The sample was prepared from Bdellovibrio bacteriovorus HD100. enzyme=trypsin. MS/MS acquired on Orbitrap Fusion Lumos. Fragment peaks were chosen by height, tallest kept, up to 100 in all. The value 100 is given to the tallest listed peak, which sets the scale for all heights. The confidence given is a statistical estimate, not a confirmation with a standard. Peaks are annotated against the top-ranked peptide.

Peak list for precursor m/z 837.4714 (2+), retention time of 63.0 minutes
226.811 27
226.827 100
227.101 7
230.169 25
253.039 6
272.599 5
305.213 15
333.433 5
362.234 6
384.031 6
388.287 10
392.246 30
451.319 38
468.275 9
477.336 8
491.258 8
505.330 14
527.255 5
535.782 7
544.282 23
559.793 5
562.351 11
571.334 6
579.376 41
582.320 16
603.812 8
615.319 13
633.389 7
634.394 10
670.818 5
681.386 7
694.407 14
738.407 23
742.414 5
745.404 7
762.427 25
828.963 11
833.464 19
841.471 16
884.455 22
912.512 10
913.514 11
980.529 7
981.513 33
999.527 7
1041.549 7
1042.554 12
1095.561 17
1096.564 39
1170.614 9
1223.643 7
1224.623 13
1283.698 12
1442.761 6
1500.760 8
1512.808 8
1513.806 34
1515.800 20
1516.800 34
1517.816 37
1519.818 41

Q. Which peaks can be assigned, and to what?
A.
mz,ion
579.38,y2
451.32,y1
392.25,b1
762.43,b4
833.46,b5
1095.56,b7
841.47,y4
305.21,intact tag
694.41,y3
505.33,b2
828.96,precursor-NH3++
913.51,y5 M+1
562.35,y2-NH3
912.51,y5
477.34,a2
1041.55,y6
633.39,b3
980.53,b6
745.40,b4-NH3

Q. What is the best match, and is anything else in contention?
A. (tmtpro)-SIQEAFDQK(tmtpro)
Estimated confidence: very strong, 99%

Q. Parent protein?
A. TIGR04552 family protein (Bd1843, Q6MM05), residues 267 to 275.

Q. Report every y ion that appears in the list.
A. y1, y2, y3, y4, y5 and y6.

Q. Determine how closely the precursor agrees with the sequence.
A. Expected m/z 837.4713; deviation +0.1 ppm.